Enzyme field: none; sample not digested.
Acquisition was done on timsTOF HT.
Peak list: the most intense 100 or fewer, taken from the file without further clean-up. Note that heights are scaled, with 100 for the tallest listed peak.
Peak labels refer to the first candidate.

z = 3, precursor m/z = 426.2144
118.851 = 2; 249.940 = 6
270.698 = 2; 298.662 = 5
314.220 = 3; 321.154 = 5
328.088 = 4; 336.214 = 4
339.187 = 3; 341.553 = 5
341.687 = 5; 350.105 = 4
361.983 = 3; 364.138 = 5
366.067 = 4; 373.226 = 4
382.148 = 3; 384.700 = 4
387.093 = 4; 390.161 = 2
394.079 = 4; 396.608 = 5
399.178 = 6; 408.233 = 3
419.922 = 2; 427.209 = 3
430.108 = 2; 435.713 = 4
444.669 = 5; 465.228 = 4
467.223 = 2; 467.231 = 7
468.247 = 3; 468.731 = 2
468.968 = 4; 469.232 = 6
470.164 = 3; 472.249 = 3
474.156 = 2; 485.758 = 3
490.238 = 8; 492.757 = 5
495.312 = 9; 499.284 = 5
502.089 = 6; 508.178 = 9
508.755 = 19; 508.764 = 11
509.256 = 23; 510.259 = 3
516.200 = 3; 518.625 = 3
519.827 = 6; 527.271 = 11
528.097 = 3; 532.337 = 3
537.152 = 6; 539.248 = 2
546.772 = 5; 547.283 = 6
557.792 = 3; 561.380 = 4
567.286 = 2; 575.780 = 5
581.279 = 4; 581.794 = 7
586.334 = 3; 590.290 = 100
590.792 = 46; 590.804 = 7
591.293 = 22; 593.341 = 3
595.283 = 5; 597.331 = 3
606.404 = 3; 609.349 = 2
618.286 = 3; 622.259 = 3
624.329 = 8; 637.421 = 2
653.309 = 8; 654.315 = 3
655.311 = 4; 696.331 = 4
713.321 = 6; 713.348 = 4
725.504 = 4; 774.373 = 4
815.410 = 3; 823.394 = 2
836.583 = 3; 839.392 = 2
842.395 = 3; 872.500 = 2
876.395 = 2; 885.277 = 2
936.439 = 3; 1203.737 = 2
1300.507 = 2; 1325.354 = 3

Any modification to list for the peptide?
No modifications to list.

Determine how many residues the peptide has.
Peptide length = 9 residues.

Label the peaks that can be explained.
  467.223 y3 +ERY
  653.309 y4 +W
  839.392 y5 +W
  936.439 y6 +P
  468.731 y6²⁺
  546.772 y7²⁺ +R
  590.290 y8²⁺ +S
  624.329 b5
  321.154 y2-NH3
  581.279 y8-H2O²⁺
  527.271 int(SRPW)
  590.792 y8²⁺ isotope
  591.293 y8²⁺ 2nd isotope
  654.315 y4 isotope

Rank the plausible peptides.
PSRPWWERY 0.99

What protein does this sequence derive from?
Alpha-amylase 1 (Amy1, P00687), residues 69 to 77 (shared; other genes: 4).